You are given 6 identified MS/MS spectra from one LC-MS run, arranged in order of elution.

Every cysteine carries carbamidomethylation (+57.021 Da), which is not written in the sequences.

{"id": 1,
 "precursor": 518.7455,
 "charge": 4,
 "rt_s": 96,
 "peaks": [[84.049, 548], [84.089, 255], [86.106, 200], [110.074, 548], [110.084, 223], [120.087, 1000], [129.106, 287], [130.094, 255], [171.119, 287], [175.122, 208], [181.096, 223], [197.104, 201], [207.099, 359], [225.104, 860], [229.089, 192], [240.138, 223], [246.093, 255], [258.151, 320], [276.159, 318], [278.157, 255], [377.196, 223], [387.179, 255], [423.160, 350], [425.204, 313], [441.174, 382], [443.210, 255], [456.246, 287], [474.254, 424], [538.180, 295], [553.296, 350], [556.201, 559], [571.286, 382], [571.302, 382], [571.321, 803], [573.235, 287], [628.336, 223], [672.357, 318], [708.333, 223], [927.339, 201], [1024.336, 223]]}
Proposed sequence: HSSEDQENNLFVTPPTEK
Certainty: 99%
Competing matches: n/a
Formula: C88H134N24O34; Calculated mass: 2070.9494 Da; Explained intensity: 51%
Marked peaks: 110.074 a1 | 129.106 y1-H2O | 197.104 a2 | 225.104 b2 | 229.089 NN internal | 258.151 y2-H2O | 276.159 y2 | 377.196 y3 | 423.160 b4-H2O | 425.204 PPTE internal | 441.174 b4 | 456.246 y4-H2O | 474.254 y4 | 538.180 b5-H2O | 553.296 y5-H2O | 556.201 b5 | 571.302 y5 | 672.357 y6 | 927.339 b8 | 1024.336 b9-NH3

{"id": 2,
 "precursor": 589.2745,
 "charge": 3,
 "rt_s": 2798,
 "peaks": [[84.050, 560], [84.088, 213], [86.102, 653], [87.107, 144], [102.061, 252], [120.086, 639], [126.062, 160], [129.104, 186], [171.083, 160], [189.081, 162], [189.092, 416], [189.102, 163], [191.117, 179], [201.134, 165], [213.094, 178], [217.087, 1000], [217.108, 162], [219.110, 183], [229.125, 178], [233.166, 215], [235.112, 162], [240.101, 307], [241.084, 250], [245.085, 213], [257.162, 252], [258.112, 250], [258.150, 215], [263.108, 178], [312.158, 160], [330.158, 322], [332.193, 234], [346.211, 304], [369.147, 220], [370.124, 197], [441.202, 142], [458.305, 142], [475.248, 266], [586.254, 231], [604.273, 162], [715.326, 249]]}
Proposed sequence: SEIFALDEEQEEAQK
Certainty: 90%
Competing matches: n/a
Formula: C75H116N18O31; Calculated mass: 1764.8054 Da; Explained intensity: 38%
Marked peaks: 129.104 y1-H2O | 189.092 a2 | 217.087 b2 | 229.125 y4-H2O++ | 257.162 y2-H2O | 258.150 y2-NH3 | 312.158 b3-H2O | 330.158 b3 | 332.193 IFA internal | 346.211 y3 | 475.248 y4 | 604.273 y5 | 715.326 y6-NH3

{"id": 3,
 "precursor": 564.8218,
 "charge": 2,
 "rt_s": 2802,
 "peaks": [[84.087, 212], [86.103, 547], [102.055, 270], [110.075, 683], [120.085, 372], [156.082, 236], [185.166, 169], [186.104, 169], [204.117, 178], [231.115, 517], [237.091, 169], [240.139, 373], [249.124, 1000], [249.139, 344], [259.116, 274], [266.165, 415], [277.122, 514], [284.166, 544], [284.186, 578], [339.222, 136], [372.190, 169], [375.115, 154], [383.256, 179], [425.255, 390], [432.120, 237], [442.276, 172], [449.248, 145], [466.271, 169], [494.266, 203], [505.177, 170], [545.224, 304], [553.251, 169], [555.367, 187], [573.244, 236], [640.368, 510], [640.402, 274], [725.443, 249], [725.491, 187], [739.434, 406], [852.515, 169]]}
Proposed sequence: EFLVGSLVHK
Certainty: 90%
Competing matches: n/a
Formula: C53H85N13O14; Calculated mass: 1127.6339 Da; Explained intensity: 17%
Marked peaks: 102.055 a1 | 284.166 y2 | 372.190 b3-H2O | 640.368 y6 | 739.434 y7 | 852.515 y8

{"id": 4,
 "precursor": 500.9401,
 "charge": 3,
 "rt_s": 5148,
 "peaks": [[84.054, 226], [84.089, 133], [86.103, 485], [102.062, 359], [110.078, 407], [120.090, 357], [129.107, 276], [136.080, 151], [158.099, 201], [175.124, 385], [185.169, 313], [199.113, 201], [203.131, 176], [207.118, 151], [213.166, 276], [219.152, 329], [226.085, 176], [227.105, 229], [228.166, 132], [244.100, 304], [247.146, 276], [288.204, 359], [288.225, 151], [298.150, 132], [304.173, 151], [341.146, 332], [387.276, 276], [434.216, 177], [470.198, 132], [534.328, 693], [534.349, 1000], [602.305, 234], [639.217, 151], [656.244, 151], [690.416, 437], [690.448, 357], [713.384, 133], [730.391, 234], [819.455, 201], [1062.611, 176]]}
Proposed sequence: VLPENEEGVFVIR
Certainty: 99%
Competing matches: n/a
Formula: C68H109N17O21; Calculated mass: 1499.7984 Da; Explained intensity: 38%
Marked peaks: 158.099 y1-NH3 | 175.124 y1 | 185.169 a2 | 213.166 b2 | 288.204 y2 | 304.173 GVF internal | 341.146 PEN internal | 387.276 y3 | 470.198 PENE internal | 534.349 y4 | 690.416 y6 | 819.455 y7 | 1062.611 y9

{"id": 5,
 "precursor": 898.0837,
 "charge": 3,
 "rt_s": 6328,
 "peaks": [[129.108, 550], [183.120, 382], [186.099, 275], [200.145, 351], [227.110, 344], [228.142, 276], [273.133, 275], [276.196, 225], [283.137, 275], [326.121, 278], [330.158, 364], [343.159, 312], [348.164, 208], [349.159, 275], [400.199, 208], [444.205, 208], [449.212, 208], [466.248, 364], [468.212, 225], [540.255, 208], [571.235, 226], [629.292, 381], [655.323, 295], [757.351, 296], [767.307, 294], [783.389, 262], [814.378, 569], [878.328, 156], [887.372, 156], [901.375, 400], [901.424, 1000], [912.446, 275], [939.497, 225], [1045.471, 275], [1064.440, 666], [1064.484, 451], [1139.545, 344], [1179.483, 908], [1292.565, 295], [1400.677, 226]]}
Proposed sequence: NIKPEVGSNAEFNIDYSGQYFSGR
Certainty: 90%
Competing matches: n/a
Formula: C119H174N32O40; Calculated mass: 2691.2565 Da; Explained intensity: 46%
Marked peaks: 200.145 a2 | 228.142 b2 | 343.159 NID internal | 449.212 y4-NH3 | 466.248 y4 | 629.292 y5 | 757.351 y6 | 814.378 y7 | 901.424 y8 | 939.497 b9 | 1064.484 y9 | 1139.545 b11 | 1179.483 y10 | 1292.565 y11 | 1400.677 b13

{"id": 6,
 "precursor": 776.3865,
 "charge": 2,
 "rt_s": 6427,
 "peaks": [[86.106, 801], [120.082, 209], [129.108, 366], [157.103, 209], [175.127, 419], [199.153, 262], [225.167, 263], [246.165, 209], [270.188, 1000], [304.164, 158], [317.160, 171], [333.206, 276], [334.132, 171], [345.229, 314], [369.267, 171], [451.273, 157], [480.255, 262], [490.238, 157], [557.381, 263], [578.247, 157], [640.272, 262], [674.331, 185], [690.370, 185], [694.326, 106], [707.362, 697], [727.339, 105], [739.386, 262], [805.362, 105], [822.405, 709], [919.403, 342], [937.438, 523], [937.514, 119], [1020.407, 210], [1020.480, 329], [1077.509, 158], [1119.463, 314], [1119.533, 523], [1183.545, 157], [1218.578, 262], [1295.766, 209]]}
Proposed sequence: GVLVVM(ox)DDNIFSAR
Certainty: 99%
Competing matches: n/a
Formula: C67H110N18O22S; Calculated mass: 1550.7763 Da; Explained intensity: 50%
Marked peaks: 120.082 F immonium | 157.103 b2 | 246.165 y2 | 270.188 b3 | 480.255 y4 | 490.238 DNIF internal | 690.370 y6-NH3 | 707.362 y6 | 739.386 y13-NH3++ | 805.362 y7-NH3 | 822.405 y7 | 919.403 y8-H2O | 937.438 y8 | 1020.480 y9-CH4SO | 1119.533 y10-CH4SO | 1183.545 y10

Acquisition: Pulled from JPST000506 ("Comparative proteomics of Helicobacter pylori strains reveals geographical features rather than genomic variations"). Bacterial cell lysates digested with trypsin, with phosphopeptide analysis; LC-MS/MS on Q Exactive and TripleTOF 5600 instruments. Sample details: organism: Helicobacter pylori. Proteins were subjected to digestion with trypsin.